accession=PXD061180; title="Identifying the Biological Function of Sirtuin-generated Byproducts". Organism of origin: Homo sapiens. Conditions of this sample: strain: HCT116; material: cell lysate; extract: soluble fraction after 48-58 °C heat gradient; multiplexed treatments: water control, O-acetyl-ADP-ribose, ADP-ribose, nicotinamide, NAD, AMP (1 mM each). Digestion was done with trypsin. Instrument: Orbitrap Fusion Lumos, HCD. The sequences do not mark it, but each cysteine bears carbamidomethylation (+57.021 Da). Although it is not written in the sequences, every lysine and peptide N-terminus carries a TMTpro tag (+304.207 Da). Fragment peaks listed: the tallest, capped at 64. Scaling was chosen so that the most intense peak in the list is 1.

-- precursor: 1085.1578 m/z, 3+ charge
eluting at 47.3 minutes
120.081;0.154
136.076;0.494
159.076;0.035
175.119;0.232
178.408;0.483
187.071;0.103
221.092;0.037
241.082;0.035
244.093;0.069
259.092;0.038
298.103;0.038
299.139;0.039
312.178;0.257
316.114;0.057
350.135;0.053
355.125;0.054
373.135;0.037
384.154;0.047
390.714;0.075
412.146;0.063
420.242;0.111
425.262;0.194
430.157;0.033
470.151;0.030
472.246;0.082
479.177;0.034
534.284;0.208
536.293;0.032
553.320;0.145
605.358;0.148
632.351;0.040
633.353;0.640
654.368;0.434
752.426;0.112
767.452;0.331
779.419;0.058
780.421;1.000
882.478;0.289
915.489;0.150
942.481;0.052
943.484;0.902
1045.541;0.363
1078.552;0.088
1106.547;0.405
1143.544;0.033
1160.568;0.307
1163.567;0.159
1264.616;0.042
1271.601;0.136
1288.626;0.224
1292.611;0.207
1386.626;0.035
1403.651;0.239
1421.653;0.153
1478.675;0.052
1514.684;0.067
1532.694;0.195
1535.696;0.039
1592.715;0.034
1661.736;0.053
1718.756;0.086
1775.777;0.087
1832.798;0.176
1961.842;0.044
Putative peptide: DNVFYYGEEGGGEEDQDYDITQLHR
Certainty: 0.99
Formula: C135[13C]7H202N34[15N]2O52 | Matched intensity: 91% | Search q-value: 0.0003 | From protein: Cadherin-3 (CDH3, P22223) | Location: 696-720 | Species: Homo sapiens | Neutral mass: 3252.452 Da | Residues the ladder does not order: none
Peak identities: 120.08 is imm. F | 136.08 is imm. Y | 159.08 is int. GE-CO | 175.12 is y1+ | 187.07 is int. GE | 221.09 is int. YG | 241.08 is int. EE-H2O | 244.09 is int. DQ | 259.09 is int. EE | 298.10 is int. GEE-H2O | 312.18 is y2+ | 316.11 is int. GEE | 350.14 is int. YGE | 355.13 is int. EDQ-H2O | 373.14 is int. EDQ | 384.15 is int. YYG | 420.24 is b1+ | 425.26 is y3+ | 479.18 is int. YGEE | 534.28 is b2+ | 536.29 is y4-NH3+ | 553.32 is y4+ | 605.36 is a3+ | 633.35 is b3+ | 654.37 is y5+ | 752.43 is a4+ | 767.45 is y6+ | 780.42 is b4+ | 882.48 is y7+ | 915.49 is a5+ | 943.48 is b5+ | 1045.54 is y8+ | 1078.55 is a6+ | 1106.55 is b6+ | 1143.54 is y9-NH3+ | 1160.57 is y9+ | 1163.57 is b7+ | 1264.62 is a8+ | 1271.60 is y10-NH3+ | 1288.63 is y10+ | 1292.61 is b8+ | 1386.63 is y11-NH3+ | 1403.65 is y11+ | 1421.65 is b9+ | 1478.68 is b10+ | 1514.68 is y12-H2O+ | 1532.69 is y12+ | 1535.70 is b11+ | 1592.72 is b12+ | 1661.74 is y13+ | 1718.76 is y14+ | 1775.78 is y15+ | 1832.80 is y16+ | 1961.84 is y17+